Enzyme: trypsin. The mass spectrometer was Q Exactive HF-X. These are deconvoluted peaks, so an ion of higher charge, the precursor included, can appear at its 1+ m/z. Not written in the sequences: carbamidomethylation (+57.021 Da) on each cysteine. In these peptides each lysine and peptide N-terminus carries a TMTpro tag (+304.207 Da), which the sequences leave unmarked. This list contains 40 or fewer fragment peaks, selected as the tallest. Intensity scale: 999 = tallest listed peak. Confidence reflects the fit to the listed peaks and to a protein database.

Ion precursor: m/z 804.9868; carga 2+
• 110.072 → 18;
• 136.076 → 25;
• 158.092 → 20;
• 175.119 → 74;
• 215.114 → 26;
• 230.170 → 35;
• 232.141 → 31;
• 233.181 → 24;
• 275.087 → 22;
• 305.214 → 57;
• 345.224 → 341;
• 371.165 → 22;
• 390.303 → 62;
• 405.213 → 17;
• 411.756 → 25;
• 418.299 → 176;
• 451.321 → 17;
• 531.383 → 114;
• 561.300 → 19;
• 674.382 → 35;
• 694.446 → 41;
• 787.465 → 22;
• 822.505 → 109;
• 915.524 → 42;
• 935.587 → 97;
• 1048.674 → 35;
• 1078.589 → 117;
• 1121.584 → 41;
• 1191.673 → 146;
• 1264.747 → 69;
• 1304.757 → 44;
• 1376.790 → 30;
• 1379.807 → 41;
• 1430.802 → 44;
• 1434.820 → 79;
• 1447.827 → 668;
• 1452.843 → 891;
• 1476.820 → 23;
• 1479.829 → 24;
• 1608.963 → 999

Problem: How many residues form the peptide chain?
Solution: A total of 11 residues.

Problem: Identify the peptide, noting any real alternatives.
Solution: LIYQLLTDIGR
How sure: secure

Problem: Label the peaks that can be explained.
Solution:
m/z 136.076: Imm-Y
m/z 158.092: y1-NH3+
m/z 175.119: y1+
m/z 215.114: y2-NH3+
m/z 232.141: y2+
m/z 305.214: tag ion
m/z 345.224: y3+
m/z 390.303: a1+
m/z 405.213: IYQ internal
m/z 418.299: b1+
m/z 531.383: b2+
m/z 561.300: y5+
m/z 674.382: y6+
m/z 694.446: b3+
m/z 787.465: y7+
m/z 822.505: b4+
m/z 915.524: y8+
m/z 935.587: b5+
m/z 1048.674: b6+
m/z 1078.589: y9+
m/z 1191.673: y10+
m/z 1264.747: b8+
m/z 1608.963: parent+

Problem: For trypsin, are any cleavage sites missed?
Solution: There are none.

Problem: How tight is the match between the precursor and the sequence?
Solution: Compared with the calculated m/z (804.9858), the error amounts to +1.2 ppm.